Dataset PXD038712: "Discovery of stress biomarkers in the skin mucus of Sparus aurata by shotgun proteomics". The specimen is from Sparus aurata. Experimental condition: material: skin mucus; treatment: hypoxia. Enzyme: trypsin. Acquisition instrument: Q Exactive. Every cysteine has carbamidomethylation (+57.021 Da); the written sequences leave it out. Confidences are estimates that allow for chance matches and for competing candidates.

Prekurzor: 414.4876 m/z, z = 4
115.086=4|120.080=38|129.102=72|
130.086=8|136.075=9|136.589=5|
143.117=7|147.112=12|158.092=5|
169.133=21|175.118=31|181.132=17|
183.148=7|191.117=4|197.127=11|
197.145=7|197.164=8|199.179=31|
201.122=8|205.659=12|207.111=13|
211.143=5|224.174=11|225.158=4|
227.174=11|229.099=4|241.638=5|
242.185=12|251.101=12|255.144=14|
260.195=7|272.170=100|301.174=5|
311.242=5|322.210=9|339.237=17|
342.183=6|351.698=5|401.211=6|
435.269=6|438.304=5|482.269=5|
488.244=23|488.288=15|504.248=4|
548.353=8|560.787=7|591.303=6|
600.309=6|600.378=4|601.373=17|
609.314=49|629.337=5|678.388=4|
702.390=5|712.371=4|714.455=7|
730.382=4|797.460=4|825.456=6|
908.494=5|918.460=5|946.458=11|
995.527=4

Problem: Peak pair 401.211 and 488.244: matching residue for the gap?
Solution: The spacing comes out at 87.033. That corresponds to serine (S), residue mass 87.032.

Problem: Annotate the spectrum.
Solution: 175.118 (y1); 272.170 (y2); 136.589 (y2++); 401.211 (y3); 488.244 (y4); 504.248 (y8++); 560.787 (y9++); 609.314 (y10++); 242.185 (b2); 339.237 (b3); 438.304 (b4); 158.092 (y1-NH3); 255.144 (y2-NH3); 600.309 (y10-H2O++); 224.174 (b2-H2O); 225.158 (b2-NH3); 322.210 (b3-NH3); 211.143 (b4-NH3++); 311.242 (a3); 169.133 (int(PV-CO)); 197.127 (int(PV)); 482.269 (int(PIRD)); 629.337 (int(PIRDF)); 678.388 (int(PVPIRD)); 730.382 (int(PIRDFT)); 120.080 (immonium F)

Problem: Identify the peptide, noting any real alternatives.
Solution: KIPVPIRDFTSEPR - secure, 99%

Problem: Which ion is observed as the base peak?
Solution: m/z 272.170: y2, the last 2 residues (PR), charge 1+.

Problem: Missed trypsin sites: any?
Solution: 2 found, after K1 and R7.